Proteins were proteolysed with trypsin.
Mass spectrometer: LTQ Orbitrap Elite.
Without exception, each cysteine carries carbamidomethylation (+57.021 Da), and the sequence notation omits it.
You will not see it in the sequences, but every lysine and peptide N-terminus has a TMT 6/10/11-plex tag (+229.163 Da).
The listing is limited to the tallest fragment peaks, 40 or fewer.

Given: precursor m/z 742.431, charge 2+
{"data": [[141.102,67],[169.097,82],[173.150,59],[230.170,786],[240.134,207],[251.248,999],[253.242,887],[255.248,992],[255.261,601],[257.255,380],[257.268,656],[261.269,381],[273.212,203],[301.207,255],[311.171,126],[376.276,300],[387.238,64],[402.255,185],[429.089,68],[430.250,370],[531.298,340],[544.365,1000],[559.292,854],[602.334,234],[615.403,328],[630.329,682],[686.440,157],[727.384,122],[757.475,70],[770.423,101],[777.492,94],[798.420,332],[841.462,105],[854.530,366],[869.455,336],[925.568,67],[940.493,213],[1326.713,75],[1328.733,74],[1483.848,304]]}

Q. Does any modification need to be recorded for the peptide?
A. Modifications to report: none.

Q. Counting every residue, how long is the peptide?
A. The peptide has 11 residues.

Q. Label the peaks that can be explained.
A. 376.276 [y1]; 544.365 [y3]; 615.403 [y4]; 686.440 [y5]; 757.475 [y6]; 854.530 [y7]; 925.568 [y8]; 301.207 [b1]; 430.250 [b2]; 559.292 [b3]; 630.329 [b4]; 727.384 [b5]; 798.420 [b6]; 869.455 [b7]; 940.493 [b8]; 273.212 [a1]; 402.255 [a2]; 531.298 [a3]; 602.334 [a4]; 770.423 [a6]; 841.462 [a7]; 1483.848 [parent]; 141.102 [int. AP-28]; 169.097 [int. AP]; 240.134 [int. APA]; 311.171 [int. APAA]; 230.170 [tag ion]

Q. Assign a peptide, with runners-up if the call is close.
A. AEEAPAAAPAK 99%

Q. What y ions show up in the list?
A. y1, y3, y4, y5, y6, y7 and y8.

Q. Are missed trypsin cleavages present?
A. Zero.

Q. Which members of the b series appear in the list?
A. b1, b2, b3, b4, b5, b6, b7 and b8.

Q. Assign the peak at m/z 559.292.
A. The peak at m/z 559.292 is assigned to b3, which represents the first 3 residues (AEE), charge 1+.